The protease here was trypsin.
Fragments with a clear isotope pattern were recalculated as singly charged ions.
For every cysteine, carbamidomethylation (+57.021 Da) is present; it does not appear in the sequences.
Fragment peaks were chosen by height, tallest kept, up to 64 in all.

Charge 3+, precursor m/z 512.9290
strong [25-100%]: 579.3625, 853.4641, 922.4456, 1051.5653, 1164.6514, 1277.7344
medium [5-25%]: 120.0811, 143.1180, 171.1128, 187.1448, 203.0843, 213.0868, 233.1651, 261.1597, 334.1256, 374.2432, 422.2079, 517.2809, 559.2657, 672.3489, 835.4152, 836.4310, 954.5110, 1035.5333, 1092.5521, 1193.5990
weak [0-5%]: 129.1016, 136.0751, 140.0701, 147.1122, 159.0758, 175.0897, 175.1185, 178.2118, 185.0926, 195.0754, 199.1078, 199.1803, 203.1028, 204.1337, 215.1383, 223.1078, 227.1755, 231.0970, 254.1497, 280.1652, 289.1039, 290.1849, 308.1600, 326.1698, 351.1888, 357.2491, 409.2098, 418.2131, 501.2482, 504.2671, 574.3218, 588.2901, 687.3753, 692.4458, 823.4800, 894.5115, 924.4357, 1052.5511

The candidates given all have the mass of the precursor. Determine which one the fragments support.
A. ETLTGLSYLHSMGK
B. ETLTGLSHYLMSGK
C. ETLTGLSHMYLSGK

Best fit: A
The matched b and y ions number 12 for A, 10 for B and 9 for C.

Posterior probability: 0.99
Peak annotations:
129.1016,y1-H2O
136.0751,Imm-Y
147.1122,y1
203.1028,a2
204.1337,y2
213.0868,b2-H2O
231.0970,b2
326.1698,b3-H2O
409.2098,y7-H2O++
418.2131,y7++
422.2079,y4
501.2482,internal-SYLH
559.2657,y5
588.2901,y11-H2O++
672.3489,y6
835.4152,y7
922.4456,y8
1035.5333,y9
1092.5521,y10
1193.5990,y11